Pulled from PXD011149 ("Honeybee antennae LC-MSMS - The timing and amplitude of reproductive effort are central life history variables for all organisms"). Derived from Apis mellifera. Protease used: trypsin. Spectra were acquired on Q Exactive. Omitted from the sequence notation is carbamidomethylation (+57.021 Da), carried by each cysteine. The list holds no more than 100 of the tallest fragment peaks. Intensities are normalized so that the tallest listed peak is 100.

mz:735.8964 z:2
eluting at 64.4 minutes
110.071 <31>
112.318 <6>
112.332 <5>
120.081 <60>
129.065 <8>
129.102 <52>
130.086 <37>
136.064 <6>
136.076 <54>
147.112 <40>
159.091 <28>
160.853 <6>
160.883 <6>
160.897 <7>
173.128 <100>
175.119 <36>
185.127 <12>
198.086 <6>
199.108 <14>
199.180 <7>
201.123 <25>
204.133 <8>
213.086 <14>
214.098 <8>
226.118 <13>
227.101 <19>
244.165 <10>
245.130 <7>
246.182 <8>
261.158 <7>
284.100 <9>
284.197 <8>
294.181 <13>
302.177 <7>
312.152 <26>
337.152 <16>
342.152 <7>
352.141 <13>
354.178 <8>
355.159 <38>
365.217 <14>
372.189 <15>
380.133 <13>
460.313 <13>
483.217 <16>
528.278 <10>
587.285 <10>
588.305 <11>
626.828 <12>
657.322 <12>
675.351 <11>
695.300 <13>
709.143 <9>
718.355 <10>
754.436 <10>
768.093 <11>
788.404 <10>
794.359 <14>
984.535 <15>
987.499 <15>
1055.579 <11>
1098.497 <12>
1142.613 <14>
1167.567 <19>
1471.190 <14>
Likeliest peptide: TVQSAETFFTIVK
P(correct): 99%
Lower-ranked matches: n/a
Elemental formula: C68H107N15O21
Calculated mass: 1469.7766 Da
Precursor error: +1.1 ppm
Bond coverage: 8 of 12
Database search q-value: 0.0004
Source protein: Uncharacterized protein LOC410829 isoform X1 (LOC410829, A0A7M7MWZ2)
Observed mass: 1469.778 Da
Fragment ions: imm. F at 120.08 | y1-H2O+ at 129.10 | y1-NH3+ at 130.09 | y1+ at 147.11 | a2+ at 173.13 | b2+ at 201.12 | y2+ at 246.18 | b3-NH3+ at 312.15 | y4+ at 460.31 | y11-H2O++ at 626.83 | y6+ at 754.44 | y8+ at 984.54 | y9+ at 1055.58 | y10+ at 1142.61